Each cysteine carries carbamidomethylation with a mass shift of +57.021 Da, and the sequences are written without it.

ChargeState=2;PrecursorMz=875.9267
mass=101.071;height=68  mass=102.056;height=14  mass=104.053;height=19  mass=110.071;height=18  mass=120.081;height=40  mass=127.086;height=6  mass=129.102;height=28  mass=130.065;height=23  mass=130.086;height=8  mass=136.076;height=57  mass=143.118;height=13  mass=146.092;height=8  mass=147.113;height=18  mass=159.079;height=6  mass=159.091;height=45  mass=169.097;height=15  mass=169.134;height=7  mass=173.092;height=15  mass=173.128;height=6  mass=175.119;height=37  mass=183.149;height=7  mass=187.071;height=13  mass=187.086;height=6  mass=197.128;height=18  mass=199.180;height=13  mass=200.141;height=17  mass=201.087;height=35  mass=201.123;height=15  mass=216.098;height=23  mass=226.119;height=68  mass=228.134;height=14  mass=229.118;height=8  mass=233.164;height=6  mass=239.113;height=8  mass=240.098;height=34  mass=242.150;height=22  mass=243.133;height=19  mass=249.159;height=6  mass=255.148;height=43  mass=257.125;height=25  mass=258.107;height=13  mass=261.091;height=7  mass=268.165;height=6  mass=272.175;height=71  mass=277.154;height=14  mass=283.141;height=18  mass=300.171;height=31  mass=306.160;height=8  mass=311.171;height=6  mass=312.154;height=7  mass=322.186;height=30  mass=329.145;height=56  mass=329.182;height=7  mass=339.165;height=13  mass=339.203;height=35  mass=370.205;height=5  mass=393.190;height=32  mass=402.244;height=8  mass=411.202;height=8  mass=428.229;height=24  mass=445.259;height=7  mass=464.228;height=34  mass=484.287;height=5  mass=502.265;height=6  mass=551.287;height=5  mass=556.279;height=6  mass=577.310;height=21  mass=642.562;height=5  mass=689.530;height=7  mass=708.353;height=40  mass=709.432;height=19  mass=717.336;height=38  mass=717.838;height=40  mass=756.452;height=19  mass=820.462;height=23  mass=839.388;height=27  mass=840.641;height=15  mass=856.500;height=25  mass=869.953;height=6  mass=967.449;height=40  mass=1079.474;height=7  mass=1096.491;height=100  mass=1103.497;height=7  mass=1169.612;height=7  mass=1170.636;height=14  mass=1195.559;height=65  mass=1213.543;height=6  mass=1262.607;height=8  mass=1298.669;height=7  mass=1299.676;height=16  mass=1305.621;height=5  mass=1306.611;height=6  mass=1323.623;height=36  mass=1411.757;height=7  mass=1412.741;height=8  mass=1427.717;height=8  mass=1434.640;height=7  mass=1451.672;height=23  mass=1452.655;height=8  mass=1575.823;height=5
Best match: WLQQVEQMMLASMR
Probability: 0.99
Modified residues: none
Molecular formula: C75H123N21O21S3
Taxon: Homo sapiens
Neutral mass: 1749.839 Da
Order taken from the database: W1-L2
Explained peaks: {"imm Q": 101.071, "imm E": 102.056, "imm M": 104.053, "imm W": 159.091, "y1": 175.119, "a2": 272.175, "b2": 300.171, "y2": 306.160, "internal LQQ": 370.205, "y3": 393.190, "b3-NH3": 411.202, "b3": 428.229, "y4": 464.228, "b4": 556.279, "y5": 577.310, "y6": 708.353, "y12-H2O 2+": 717.336, "y12-NH3 2+": 717.838, "y7": 839.388, "y8": 967.449, "y9-NH3": 1079.474, "y9": 1096.491, "y10": 1195.559, "y11-H2O": 1305.621, "y11-NH3": 1306.611, "y11": 1323.623, "y12-NH3": 1434.640, "y12": 1451.672}

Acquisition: The sample derives from Homo sapiens. Sample conditions: material: ejaculated spermatozoa. The peptides result from digestion with trypsin. Fragmented by HCD.